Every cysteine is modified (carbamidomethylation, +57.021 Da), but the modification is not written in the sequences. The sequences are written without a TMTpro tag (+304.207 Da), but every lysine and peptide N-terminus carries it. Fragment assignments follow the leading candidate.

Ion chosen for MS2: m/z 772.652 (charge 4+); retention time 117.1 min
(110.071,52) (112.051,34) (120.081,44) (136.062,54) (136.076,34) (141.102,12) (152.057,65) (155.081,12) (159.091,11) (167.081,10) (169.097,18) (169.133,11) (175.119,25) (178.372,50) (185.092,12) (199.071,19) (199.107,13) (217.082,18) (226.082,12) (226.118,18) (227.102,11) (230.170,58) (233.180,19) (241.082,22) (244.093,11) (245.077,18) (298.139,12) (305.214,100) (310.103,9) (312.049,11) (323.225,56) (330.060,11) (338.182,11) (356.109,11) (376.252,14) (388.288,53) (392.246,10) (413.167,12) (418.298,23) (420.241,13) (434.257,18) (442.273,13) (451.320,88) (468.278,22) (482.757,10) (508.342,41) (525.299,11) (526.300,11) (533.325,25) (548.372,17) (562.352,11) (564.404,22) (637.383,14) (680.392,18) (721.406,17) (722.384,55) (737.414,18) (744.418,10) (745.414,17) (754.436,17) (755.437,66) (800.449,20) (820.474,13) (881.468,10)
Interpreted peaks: 110.071 is imm. H; 120.081 is imm. F; 136.076 is imm. Y; 305.214 is whole tag; 434.257 is b1; 451.320 is y1; 508.342 is y2; 533.325 is b2; 637.383 is y3; 680.392 is b3; 737.414 is b4; 800.449 is y4; 881.468 is b6
Peptide call: EVFGSGTACQVCPVHQILYEGK (90%)
Modifications: only the fixed ones
Intensity explained: 31%
Cleavages seen: 9 of 21
Protein match: Branched-chain-amino-acid aminotransferase, mitochondrial (Bcat2, O35855)
Protein positions: 335-356
Stretches of unproven order: S5-G6, T7-L18

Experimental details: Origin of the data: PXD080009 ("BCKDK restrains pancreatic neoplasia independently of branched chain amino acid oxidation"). Derived from Mus musculus. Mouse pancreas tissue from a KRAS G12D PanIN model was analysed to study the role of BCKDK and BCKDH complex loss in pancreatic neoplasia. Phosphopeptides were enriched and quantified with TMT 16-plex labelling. Recorded for this sample: material: pancreas tissue; extract: phosphopeptide enrichment (Fe-NTA). Protease for the digest: trypsin. Acquisition: HCD on Orbitrap Fusion Lumos.